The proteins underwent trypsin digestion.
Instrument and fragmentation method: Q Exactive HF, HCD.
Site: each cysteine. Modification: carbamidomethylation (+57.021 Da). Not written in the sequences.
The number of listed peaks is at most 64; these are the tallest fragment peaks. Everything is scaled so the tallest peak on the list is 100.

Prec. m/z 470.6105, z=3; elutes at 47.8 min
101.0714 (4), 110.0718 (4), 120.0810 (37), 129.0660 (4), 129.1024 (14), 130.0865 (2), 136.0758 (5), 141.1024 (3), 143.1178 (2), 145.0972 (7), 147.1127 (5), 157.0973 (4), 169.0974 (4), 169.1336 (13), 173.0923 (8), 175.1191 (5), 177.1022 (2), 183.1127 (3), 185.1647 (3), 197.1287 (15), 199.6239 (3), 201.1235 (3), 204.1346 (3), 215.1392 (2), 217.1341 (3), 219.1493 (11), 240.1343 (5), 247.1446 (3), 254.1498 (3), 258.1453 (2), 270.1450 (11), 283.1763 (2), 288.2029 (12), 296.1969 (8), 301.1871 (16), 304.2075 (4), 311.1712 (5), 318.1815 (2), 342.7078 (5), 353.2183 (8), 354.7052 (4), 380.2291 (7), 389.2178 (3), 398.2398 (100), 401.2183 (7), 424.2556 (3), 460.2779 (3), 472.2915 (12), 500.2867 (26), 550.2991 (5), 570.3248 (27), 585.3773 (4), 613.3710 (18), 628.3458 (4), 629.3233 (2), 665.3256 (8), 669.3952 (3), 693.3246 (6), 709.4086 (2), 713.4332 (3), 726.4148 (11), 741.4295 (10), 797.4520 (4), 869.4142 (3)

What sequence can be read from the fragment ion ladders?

At charge 3+, a precursor m/z of 470.6105 gives a neutral mass of 1408.810 Da.

y ions read from the C-terminal end; the starting point is water plus a proton (19.018):
y1 147.1127: +128.0949 = K
y2 204.1346: +57.0219 = G
y3 301.1871: +97.0525 = P
y4 398.2398: +97.0527 = P
y6 570.3248: +172.0850 = possibly A + T (order not shown)
y7 669.3952: +99.0704 = V
y8 726.4148: +57.0196 = G
y9 797.4520: +71.0372 = A
Difference between MH+ and the last y ion: 612.36 = an unread stretch

The b ions, taken from the N-terminus, build up from a proton (1.007):
b2 197.1287: +196.1214 = possibly P + V (order not shown)
b3 296.1969: +99.0682 = V
b4 353.2183: +57.0214 = G
b5 500.2867: +147.0684 = F
b6 613.3710: +113.0843 = L/I
b 741.4295: +128.0585 = possibly Q, or A + G (order not shown)

These singly charged ions give only part of the sequence: [196.1214]VGFLAGV[172.0850]PPGK. Each L may be isoleucine.

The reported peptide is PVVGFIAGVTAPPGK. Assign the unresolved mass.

196.1214: PV, 196.121 by calculation
172.0850: TA, 172.085 by calculation
Calculated mass 1408.808 Da; observed 1408.810 Da.

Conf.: firm
Matched peaks: 147.11 -> y(1), 204.13 -> y(2), 301.19 -> y(3), 398.24 -> y(4), 199.62 -> y(4) 2+, 570.32 -> y(6), 669.40 -> y(7), 726.41 -> y(8), 797.45 -> y(9), 197.13 -> b(2), 296.20 -> b(3), 353.22 -> b(4), 500.29 -> b(5), 613.37 -> b(6), 741.43 -> b(8), 129.10 -> y(1)-H2O, 130.09 -> y(1)-NH3, 283.18 -> y(3)-H2O, 380.23 -> y(4)-H2O, 354.71 -> y(8)-H2O 2+, 169.13 -> a(2), 472.29 -> a(5), 585.38 -> a(6), 713.43 -> a(8), 101.07 -> internal-AG-CO, 129.07 -> internal-AG, 141.10 -> internal-AP-CO, 145.10 -> internal-TA-CO, 157.10 -> internal-VG, 169.10 -> internal-AP, 173.09 -> internal-TA, 183.11 -> internal-VT-H2O, 201.12 -> internal-VT, 240.13 -> internal-GVT-H2O, 258.15 -> internal-GVT, 270.15 -> internal-TAP, 318.18 -> internal-GFI, 389.22 -> internal-GFIA, 120.08 -> imm. F